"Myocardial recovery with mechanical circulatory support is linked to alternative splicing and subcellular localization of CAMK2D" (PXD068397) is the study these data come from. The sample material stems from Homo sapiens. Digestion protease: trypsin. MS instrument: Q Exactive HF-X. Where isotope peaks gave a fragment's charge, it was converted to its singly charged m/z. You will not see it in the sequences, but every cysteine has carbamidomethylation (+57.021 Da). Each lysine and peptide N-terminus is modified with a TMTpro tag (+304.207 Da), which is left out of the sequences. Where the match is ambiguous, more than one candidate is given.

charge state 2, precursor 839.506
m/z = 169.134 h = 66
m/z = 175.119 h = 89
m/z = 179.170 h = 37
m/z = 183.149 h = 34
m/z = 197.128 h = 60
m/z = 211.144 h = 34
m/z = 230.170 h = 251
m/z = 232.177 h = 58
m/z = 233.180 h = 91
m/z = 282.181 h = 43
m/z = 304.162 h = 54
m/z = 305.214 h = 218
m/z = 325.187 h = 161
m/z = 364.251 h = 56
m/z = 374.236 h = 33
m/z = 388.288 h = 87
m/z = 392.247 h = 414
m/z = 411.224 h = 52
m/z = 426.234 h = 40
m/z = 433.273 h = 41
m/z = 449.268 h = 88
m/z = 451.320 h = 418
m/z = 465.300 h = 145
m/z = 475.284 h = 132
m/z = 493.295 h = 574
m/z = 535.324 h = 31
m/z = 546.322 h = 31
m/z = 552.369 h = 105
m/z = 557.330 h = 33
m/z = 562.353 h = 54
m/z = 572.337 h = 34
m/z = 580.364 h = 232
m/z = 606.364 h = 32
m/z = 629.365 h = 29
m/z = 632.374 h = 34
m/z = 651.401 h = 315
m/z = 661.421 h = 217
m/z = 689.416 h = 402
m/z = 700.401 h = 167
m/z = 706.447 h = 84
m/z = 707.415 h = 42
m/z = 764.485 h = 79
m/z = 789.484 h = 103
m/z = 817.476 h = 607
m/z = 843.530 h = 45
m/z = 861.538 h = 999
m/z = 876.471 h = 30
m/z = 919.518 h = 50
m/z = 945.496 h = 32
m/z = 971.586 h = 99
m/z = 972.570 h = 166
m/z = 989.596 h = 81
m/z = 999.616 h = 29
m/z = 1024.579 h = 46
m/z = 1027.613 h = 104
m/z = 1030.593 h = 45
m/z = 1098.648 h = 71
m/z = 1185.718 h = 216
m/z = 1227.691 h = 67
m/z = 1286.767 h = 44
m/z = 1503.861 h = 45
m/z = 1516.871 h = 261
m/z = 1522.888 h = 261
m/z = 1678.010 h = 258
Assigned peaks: internal PV-CO at 169.134, internal PL-CO at 183.149, internal PV at 197.128, internal PL at 211.144, internal PLA at 282.181, whole tag at 305.214, internal PVQ at 325.187, a1 at 364.251, b1 at 392.247, internal PLAE at 411.224, internal TPVQ at 426.234, y1 at 451.320, a2 at 465.300, b2-H2O at 475.284, b2 at 493.295, internal PVQPL at 535.324, a3 at 562.353, b3-H2O at 572.337, y2 at 580.364, internal PVQPLA at 606.364, y3 at 651.401, a4 at 661.421, b4 at 689.416, y4 at 764.485, a5 at 789.484, b5 at 817.476, y5-H2O at 843.530, y5 at 861.538, y6-H2O at 971.586, y6-NH3 at 972.570, y6 at 989.596, a7 at 999.616, b7 at 1027.613, b8 at 1098.648, y8 at 1185.718, b9 at 1227.691, y9 at 1286.767, prec at 1678.010
Best match: STPVQPLAEK
Est. probability: 99%
Mods: only the fixed ones; Intensity explained: 76%; Cleavages seen: 8 of 9; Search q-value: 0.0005; Protein: Palladin (PALLD, Q8WX93); Location: 99-108; Taxon: Homo sapiens; Measured neutral mass: 1676.997 Da